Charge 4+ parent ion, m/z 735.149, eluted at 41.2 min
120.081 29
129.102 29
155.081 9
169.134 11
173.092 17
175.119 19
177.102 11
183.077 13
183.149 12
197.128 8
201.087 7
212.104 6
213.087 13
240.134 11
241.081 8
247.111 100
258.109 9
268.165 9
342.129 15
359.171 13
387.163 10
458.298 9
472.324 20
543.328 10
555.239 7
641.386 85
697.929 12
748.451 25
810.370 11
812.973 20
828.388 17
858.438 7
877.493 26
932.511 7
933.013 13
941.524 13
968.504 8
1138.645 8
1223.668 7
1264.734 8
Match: EAGFEKPSPIQEETIPVALTGRDILAR
ID confidence: highly likely
Bond coverage: 11 of 26; Observed mass: 2936.567 Da; Order taken from the database: E1-A2, F4-I10, P16-V17, A18-D23, I24-A26
Peak labels: 175.12 y1, 472.32 y4, 543.33 y10(2+), 641.39 y12(2+), 697.93 y13(2+), 748.45 y14(2+), 812.97 y15(2+), 877.49 y16(2+), 941.52 y17(2+), 201.09 b2, 258.11 b3, 1264.73 y12-NH3, 932.51 y17-H2O(2+), 933.01 y17-NH3(2+), 183.08 b2-H2O, 387.16 b4-H2O, 828.39 b8-H2O, 173.09 a2, 169.13 int. PV-CO, 197.13 int. PV, 268.17 int. PVA, 120.08 Imm-F

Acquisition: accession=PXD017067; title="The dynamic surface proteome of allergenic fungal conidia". The sample: organism: Alternaria alternata; material: resting conidia. Proteins were proteolysed with trypsin. Instrument for these spectra: Q Exactive.